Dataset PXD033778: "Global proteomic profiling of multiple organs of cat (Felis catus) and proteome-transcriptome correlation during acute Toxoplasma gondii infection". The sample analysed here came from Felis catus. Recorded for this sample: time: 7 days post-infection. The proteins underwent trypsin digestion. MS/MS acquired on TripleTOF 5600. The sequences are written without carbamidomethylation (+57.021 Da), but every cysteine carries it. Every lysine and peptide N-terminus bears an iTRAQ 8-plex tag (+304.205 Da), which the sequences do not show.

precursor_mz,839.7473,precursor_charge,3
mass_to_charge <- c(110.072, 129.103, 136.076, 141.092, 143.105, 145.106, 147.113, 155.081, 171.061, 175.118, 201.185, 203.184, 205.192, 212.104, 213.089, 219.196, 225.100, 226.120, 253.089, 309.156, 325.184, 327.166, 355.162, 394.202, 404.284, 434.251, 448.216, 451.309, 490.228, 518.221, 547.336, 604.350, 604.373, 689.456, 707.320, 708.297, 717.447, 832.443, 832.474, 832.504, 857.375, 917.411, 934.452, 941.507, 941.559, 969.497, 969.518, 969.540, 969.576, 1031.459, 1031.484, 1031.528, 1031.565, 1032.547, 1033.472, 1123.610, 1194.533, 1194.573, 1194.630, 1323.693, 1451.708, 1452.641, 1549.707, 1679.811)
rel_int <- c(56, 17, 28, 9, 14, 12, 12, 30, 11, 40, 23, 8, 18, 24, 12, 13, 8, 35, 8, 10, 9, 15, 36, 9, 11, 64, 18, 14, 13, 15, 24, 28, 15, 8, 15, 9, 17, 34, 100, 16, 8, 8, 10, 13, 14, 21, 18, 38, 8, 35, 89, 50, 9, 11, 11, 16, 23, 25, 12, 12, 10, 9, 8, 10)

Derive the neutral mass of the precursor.
A neutral mass of 2516.220 Da follows from (m/z − 1.00728) × 3.

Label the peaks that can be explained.
175.12 y1 +R
448.22 y4 +GTD
707.32 y6 +CV
934.45 y8 +NI
1031.48 y9 +P
1194.57 y10 +Y
434.25 b1 +E
547.34 b2 +L
604.35 b3 +G
717.45 b4 +L
832.47 b5 +D
969.54 b6 +H
1123.61 b8 +PG
1194.63 b9 +A
1323.69 b10 +E
917.41 y8-17
1033.47 y19-18(2+)
1679.81 b13-18
689.46 a4
155.08 int(PG)
212.10 int(PN)
226.12 int(PGA)
355.16 int(PGAE)
110.07 immonium H
136.08 immonium Y

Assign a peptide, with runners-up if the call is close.
ELGLDHPGAEYPNICVGTDR, very strong, 99%

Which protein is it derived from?
Uridine phosphorylase 1 (UPP1, A0ABI7XSI2), residues 114 to 133.

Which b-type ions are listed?
b1, b2, b3, b4, b5, b6, b8, b9 and b10.

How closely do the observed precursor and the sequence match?
The error is -2.8 ppm relative to the theoretical m/z of 839.7497.

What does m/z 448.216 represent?
m/z 448.216: y4, the last 4 residues (GTDR), charge 1+.